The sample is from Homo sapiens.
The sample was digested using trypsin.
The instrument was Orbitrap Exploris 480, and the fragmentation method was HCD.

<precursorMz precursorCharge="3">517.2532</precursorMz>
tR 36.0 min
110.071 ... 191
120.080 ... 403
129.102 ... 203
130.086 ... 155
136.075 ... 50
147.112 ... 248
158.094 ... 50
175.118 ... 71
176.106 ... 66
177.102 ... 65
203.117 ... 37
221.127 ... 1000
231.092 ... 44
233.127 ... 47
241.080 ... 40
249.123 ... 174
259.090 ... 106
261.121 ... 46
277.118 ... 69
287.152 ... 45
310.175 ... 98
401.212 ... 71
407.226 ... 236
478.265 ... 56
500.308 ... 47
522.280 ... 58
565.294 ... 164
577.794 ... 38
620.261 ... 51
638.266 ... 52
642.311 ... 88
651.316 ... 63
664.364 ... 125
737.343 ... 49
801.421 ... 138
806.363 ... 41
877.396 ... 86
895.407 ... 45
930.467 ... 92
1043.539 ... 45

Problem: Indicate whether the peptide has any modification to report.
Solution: No.

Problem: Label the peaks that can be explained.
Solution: y1 +K at 147.112, y2 +Y at 310.175, y3 +P at 407.226, y4 +A at 478.265, y5 +S at 565.294, y6 +V at 664.364, y7 +H at 801.421, y7(2+) at 401.212, y8 +E at 930.467, y9 +L at 1043.539, y9(2+) at 522.280, y11(2+) +EE at 651.316, b2 +TF at 249.123, y1-18 at 129.102, y1-17 at 130.086, y10-18(2+) at 577.794, y11-18(2+) at 642.311, a2 at 221.127, int(PY-28) at 233.127, int(EE-18) at 241.080, int(EE) at 259.090, int(PY) at 261.121, int(FE) at 277.118, imm(H) at 110.071, imm(F) at 120.080, imm(Y) at 136.075

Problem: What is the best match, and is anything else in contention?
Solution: TFEELEHVSAPYK (99%)

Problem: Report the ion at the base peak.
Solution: At m/z 221.127 the ion is a2, which denotes the first 2 residues (TF), charge 1+, minus CO.

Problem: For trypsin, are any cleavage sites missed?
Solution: Count: 0.

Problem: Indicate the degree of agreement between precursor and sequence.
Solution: Computed m/z 517.2560, giving -5.3 ppm error.

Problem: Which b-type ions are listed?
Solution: b2.